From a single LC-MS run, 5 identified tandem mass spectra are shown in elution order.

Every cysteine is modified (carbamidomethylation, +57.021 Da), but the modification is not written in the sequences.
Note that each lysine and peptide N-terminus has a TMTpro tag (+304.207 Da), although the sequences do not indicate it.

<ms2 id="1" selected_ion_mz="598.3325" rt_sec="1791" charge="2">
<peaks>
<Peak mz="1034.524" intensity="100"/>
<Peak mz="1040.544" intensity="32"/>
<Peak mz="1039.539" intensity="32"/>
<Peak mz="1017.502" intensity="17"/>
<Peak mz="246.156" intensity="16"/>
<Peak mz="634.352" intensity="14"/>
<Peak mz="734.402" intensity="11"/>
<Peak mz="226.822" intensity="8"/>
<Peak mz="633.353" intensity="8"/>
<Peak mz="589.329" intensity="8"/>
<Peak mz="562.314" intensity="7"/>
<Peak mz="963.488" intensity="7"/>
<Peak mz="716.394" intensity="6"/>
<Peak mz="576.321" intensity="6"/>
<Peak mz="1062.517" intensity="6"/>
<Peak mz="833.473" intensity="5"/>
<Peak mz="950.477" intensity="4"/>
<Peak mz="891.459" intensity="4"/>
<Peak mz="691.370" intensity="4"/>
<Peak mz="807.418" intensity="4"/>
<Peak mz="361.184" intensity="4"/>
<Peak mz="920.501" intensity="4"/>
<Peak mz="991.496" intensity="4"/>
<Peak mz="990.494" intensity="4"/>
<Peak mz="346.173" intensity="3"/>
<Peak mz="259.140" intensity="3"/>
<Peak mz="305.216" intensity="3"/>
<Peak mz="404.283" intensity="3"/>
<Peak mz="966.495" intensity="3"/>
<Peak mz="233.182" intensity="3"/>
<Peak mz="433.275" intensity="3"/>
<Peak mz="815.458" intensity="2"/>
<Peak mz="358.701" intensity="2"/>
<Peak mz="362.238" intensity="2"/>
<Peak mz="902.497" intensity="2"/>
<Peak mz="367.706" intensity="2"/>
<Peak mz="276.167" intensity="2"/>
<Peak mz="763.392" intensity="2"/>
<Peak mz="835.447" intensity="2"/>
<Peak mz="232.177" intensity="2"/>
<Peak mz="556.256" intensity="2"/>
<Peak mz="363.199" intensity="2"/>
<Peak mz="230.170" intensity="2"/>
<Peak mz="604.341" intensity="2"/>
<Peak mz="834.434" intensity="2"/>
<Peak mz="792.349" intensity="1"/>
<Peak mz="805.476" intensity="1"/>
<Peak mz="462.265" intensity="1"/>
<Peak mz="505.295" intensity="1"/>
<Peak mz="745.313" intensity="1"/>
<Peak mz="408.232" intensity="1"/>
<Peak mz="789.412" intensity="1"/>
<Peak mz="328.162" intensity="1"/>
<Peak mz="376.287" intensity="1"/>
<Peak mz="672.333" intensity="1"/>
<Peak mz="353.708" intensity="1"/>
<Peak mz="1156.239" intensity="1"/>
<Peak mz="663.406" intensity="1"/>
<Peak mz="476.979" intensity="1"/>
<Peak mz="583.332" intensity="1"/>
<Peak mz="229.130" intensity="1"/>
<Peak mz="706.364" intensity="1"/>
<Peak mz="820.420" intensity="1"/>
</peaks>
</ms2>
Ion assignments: y2 +TR at 276.167, y3 +S at 363.199, y4 +V at 462.265, y6 +AT at 634.352, y7 +E at 763.392, y8 +A at 834.434, b1 +G at 362.238, b2 +A at 433.275, b3 +E at 562.314, b4 +A at 633.353, b5 +T at 734.402, b6 +V at 833.473, b7 +S at 920.501, y2-17 at 259.140, y3-17 at 346.173, b5-18 at 716.394, b6-18 at 815.458, b7-18 at 902.497, a6 at 805.476, parent-18^2 at 589.329, cleaved tag at 305.216
Candidate sequences:
1. GAEATVSTR (confidence 99%)
Cleavages seen: 7 of 8; Taxon: Bdellovibrio bacteriovorus
Likely also present: VSATGDDAR (2+), giving y2 at 246.156, y3 at 361.184, y8 at 792.349, b6 at 835.447, b7 at 950.477

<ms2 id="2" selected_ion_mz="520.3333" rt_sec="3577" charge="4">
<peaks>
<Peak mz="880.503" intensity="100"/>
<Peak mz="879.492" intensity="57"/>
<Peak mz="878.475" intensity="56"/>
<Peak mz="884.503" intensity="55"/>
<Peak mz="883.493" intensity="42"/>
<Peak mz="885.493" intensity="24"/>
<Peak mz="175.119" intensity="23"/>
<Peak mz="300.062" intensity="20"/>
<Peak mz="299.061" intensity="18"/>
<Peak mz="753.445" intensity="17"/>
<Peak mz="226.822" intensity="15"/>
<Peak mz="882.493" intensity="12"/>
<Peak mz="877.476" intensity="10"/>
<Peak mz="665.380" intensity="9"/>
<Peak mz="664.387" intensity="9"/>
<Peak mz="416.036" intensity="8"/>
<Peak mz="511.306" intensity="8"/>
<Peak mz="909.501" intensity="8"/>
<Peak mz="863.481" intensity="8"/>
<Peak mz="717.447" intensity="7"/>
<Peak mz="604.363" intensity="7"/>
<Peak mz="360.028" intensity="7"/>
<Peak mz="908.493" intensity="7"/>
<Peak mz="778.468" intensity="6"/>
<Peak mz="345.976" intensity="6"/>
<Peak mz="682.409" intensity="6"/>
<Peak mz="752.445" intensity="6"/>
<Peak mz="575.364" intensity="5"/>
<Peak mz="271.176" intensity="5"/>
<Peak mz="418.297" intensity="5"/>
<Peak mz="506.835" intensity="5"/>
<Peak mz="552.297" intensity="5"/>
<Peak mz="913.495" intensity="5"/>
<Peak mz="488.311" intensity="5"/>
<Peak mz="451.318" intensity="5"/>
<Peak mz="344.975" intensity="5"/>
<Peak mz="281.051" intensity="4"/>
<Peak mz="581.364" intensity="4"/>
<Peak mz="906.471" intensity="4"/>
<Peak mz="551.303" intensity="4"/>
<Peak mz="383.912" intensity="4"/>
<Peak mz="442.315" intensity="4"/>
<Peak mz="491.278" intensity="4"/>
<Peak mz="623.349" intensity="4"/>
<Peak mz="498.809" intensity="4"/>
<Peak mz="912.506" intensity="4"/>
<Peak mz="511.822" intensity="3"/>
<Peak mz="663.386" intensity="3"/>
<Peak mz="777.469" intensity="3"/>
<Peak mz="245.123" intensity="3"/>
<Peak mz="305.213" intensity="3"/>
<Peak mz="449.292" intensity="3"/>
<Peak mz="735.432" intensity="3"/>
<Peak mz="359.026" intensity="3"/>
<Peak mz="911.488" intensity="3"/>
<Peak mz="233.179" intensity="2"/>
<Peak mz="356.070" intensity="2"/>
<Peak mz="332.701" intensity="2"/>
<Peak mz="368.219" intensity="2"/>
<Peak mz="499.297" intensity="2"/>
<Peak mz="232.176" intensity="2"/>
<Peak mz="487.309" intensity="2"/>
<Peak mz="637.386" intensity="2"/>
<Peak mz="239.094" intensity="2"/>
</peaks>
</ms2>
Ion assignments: y1 +K at 451.318, y2^2 +K at 442.315, y3^2 +E at 506.835, y4^2 +H at 575.364, y4^3 at 383.912, b2 +EG at 491.278, b3 +I at 604.363, b4 +L at 717.447, cleaved tag at 305.213
Candidate sequences:
1. EGILLVHEKK (confidence 90%)
Cleavages seen: 7 of 9; Taxon: Bdellovibrio bacteriovorus

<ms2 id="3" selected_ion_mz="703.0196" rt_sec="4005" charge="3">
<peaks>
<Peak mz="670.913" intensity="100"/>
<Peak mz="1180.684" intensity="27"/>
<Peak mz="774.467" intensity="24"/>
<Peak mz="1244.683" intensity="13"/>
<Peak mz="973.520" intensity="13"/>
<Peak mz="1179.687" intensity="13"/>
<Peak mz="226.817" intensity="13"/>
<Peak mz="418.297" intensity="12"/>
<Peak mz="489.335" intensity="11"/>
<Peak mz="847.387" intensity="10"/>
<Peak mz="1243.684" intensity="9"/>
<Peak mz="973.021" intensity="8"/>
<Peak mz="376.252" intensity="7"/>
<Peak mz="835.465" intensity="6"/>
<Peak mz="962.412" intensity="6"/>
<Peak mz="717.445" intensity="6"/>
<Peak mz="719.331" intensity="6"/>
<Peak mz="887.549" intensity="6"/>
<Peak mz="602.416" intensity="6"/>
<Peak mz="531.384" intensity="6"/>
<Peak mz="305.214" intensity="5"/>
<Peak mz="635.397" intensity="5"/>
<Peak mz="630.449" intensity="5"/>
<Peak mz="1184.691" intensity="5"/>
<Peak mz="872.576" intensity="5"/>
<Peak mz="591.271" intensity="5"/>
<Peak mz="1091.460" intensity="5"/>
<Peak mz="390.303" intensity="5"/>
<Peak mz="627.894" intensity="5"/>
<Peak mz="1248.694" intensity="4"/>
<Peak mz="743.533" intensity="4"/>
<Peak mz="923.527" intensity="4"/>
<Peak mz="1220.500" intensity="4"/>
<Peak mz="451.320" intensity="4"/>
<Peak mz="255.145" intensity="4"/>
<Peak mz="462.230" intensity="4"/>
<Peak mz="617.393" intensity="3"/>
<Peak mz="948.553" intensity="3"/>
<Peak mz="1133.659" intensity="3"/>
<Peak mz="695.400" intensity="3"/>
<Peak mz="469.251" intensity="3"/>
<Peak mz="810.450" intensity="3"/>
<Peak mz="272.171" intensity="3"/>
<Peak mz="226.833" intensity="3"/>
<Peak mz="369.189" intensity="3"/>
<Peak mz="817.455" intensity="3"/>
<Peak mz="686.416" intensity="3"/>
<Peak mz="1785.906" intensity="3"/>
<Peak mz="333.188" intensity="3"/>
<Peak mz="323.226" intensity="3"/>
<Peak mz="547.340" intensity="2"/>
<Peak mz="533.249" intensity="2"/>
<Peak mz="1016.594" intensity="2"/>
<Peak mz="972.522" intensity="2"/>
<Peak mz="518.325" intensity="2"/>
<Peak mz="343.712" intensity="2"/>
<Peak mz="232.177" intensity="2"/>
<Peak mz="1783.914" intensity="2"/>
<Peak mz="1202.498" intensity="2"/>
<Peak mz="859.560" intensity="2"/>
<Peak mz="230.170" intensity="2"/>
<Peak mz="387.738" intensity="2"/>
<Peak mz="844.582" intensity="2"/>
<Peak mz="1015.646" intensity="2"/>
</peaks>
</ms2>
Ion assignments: y3 +ASR at 333.188, y4 +E at 462.230, y5 +E at 591.271, y6 +Q at 719.331, y8 +GA at 847.387, y9 +D at 962.412, y10 +E at 1091.460, y11 +E at 1220.500, b1 +A at 376.252, b2 +L at 489.335, b3 +I at 602.416, b4 +D at 717.445, b5 +G at 774.467, b6 +I at 887.549, b7 +E at 1016.594, y11-18 at 1202.498, a6 at 859.560, cleaved tag at 305.214
Candidate sequences:
1. ALIDGIEEDGAQEEASR (confidence 99%)
Cleavages seen: 13 of 16; Taxon: Bdellovibrio bacteriovorus
Likely also present: LIVIEM[Oxidation]NPR (2+), giving y2 at 272.171, b2 at 531.384, y4 at 533.249, b3 at 630.449, b4 at 743.533, b5 at 872.576, b7 at 1133.659

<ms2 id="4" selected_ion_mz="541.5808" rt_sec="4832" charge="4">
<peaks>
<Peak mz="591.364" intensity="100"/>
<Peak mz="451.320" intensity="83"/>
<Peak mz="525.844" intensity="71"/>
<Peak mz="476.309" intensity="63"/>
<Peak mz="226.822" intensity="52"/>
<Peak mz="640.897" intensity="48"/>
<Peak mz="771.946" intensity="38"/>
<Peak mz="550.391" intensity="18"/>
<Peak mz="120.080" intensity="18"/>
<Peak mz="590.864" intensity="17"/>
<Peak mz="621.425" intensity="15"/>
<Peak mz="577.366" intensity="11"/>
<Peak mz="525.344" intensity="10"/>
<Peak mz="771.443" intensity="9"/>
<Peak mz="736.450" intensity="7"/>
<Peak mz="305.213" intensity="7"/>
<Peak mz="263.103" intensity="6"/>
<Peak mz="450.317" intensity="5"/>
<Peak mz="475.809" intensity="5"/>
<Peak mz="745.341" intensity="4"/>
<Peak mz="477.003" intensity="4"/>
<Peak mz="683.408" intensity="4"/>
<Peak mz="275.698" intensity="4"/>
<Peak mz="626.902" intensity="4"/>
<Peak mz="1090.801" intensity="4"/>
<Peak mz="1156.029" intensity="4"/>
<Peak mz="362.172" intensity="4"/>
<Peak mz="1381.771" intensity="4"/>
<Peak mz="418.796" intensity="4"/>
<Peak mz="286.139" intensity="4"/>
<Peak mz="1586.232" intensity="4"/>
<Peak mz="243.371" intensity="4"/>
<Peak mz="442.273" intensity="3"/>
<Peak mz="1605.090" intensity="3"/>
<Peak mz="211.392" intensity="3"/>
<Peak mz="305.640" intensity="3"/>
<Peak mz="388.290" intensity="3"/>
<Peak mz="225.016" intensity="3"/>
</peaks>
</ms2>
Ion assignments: y1 +K at 451.320, y2 +V at 550.391, y2^2 at 275.698, y3 +A at 621.425, y4 +D at 736.450, b2^2 +KV at 418.796, b3^2 +D at 476.309, b4^2 +V at 525.844, b5^2 +M at 591.364, b6^2 +V at 640.897, b8^2 +FD at 771.946, internal FD at 263.103, internal DAV at 286.139, internal VFD at 362.172, imm F at 120.080, cleaved tag at 305.213
Candidate sequences:
1. KVDVMVFDAVK (confidence 99%)
Cleavages seen: 9 of 10; Taxon: Bdellovibrio bacteriovorus

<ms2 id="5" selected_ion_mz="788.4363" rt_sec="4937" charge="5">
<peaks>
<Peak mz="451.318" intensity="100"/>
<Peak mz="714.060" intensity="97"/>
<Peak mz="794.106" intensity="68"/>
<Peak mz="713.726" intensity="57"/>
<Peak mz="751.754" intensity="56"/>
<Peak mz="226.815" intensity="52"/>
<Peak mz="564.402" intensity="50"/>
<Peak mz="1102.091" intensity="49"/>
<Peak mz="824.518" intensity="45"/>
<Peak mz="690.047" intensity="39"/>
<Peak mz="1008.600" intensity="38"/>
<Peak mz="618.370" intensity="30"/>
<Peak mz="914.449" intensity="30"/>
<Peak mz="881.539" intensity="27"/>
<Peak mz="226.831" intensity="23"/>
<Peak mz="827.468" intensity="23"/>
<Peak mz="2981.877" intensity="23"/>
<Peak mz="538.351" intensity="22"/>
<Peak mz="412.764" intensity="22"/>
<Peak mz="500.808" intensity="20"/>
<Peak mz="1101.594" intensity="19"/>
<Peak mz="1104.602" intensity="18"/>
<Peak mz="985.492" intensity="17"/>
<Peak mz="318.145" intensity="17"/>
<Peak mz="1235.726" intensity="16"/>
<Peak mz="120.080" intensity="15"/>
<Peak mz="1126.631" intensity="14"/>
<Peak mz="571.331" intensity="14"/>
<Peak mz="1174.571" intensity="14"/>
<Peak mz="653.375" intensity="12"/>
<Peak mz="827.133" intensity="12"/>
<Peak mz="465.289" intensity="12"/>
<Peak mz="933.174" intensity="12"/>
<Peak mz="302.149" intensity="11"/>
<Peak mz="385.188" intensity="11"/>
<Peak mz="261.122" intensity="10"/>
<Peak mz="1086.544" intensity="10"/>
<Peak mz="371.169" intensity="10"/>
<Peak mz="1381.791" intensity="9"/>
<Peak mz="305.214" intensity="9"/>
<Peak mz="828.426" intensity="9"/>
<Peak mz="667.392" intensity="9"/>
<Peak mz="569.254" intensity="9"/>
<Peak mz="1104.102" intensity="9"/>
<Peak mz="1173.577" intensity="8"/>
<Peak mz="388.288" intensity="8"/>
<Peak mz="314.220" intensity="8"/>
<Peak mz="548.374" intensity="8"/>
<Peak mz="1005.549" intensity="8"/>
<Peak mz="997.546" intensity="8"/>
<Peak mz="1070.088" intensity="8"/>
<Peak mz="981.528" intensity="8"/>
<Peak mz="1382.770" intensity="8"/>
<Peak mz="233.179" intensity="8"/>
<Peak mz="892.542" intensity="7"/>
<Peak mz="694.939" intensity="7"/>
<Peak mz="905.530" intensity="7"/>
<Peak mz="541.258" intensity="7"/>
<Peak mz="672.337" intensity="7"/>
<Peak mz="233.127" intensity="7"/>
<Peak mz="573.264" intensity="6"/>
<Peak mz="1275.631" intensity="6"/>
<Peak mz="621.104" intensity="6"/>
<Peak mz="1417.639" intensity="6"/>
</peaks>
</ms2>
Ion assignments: y1 +K at 451.318, y2 +I at 564.402, y4 +PY at 824.518, y4^2 at 412.764, y5 +G at 881.539, y7^2 +PY at 571.331, b8^2 at 694.939, b15^3 at 690.047, b16^2 +A at 1070.088, b16^3 at 713.726, b17^2 +I at 1126.631, b18^3 +Q at 794.106, b19^3 +V at 827.133, b22^3 +FNG at 933.174, internal GPY at 318.145, imm F at 120.080, cleaved tag at 305.214, b16^3+i at 714.060, b19^3+i at 827.468
Candidate sequences:
1. AAPLKELGAHPDSGDAIQVFNGPYGPYIK (confidence 90%)
Cleavages seen: 11 of 28; Taxon: Bdellovibrio bacteriovorus

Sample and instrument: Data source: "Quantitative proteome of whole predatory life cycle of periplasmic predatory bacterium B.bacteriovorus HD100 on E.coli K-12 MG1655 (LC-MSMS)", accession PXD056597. The analysed material came from Bdellovibrio bacteriovorus HD100. Conditions of this sample: strain: HD100 and K-12 MG1655; material: cell pellet; genotype: wild type; medium: Ca/HEPES buffer. The proteins were cleaved with trypsin. Note that the instrument was Orbitrap Fusion Lumos.